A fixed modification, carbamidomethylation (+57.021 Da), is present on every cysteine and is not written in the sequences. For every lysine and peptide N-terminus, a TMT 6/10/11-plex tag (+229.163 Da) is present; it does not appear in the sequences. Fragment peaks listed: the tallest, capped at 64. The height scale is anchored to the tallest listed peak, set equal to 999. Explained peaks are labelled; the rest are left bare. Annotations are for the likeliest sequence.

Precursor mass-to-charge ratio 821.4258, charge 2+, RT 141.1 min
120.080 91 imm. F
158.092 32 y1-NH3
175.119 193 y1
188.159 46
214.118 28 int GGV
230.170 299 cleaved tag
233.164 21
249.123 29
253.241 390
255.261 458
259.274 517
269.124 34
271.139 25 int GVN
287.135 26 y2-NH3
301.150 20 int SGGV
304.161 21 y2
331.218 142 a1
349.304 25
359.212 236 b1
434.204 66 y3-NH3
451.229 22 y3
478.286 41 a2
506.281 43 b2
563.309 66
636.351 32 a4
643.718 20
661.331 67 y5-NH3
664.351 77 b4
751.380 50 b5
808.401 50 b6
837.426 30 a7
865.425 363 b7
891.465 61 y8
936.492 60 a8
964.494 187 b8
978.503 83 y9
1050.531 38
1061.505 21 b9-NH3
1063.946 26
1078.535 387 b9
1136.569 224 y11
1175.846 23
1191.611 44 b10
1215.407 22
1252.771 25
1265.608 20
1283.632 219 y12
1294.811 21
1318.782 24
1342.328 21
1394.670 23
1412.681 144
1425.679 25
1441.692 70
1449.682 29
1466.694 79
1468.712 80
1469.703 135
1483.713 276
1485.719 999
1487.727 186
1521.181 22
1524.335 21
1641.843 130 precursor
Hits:
1. EFGTSGGVNLFER	99%
Monoisotopic mass: 1640.8361 Da; Bond coverage: 11 of 12; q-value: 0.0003; Measured neutral mass: 1640.837 Da; Order not shown by the fragments: G3-T4

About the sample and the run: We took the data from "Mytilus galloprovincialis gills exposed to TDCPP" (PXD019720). Species: Mytilus galloprovincialis. Sample conditions: run type: fraction series; material: gills; mixed conditions: control, solvent control (acetone) and TDCPP 10 µg/L at 7 and 28 days; extract: high pH reversed-phase peptide fraction; fraction: fraction 4. Enzymatic digestion was performed using trypsin. The spectra were recorded on LTQ Orbitrap Elite.